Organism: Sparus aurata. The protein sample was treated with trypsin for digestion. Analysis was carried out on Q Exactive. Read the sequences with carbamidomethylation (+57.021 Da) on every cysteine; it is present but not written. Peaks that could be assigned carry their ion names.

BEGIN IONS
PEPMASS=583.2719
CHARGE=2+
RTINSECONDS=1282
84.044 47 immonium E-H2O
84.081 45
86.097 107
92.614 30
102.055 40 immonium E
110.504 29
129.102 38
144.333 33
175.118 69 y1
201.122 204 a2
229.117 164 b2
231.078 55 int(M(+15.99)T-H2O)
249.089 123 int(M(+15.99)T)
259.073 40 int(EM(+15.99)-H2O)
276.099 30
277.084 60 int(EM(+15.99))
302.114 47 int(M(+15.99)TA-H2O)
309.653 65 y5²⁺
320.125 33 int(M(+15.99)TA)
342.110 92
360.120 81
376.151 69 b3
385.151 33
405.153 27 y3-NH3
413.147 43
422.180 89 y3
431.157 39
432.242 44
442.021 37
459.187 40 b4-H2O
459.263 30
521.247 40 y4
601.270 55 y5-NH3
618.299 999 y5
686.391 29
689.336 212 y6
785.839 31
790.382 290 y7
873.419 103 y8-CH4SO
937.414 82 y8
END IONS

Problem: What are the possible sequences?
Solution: VEM(+15.99)TAPVSCR
Match confidence: almost certain

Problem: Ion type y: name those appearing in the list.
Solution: y1, y3, y4, y5, y6, y7 and y8.

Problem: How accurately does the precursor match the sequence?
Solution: The calculated m/z comes out at 583.2706, for an error of +2.2 ppm.

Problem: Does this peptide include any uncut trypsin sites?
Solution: No.